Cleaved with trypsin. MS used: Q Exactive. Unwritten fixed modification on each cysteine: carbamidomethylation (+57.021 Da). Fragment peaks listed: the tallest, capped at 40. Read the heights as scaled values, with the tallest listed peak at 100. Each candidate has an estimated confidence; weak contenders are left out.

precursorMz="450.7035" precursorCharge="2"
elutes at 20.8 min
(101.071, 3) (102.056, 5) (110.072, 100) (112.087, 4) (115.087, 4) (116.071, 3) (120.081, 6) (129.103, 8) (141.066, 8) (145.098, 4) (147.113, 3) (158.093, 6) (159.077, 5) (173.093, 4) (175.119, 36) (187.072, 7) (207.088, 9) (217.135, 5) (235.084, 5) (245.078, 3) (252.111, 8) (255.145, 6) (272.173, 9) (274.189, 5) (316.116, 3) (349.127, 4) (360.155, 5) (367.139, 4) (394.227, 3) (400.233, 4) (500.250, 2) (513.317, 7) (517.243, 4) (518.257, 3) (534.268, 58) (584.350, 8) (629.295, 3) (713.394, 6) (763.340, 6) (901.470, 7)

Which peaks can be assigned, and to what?
175.119 = y1 +R, 534.268 = y4 +PFD, 763.340 = y6 +ND, 252.111 = b2 +HN, 367.139 = b3 +D, 158.093 = y1-17, 517.243 = y4-17, 235.084 = b2-17, 349.127 = b3-18, 360.155 = int DPF, 110.072 = imm H, 112.087 = imm R-17, 120.081 = imm F

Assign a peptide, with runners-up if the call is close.
HNDPFDR
Confidence: very strong
Other candidates: none found
Probably co-isolated: ADEALQPR [z=2] - 187.072 = b2, 272.173 = y2, 316.116 = b3, 400.233 = y3, 513.317 = y4, 584.350 = y5, 713.394 = y6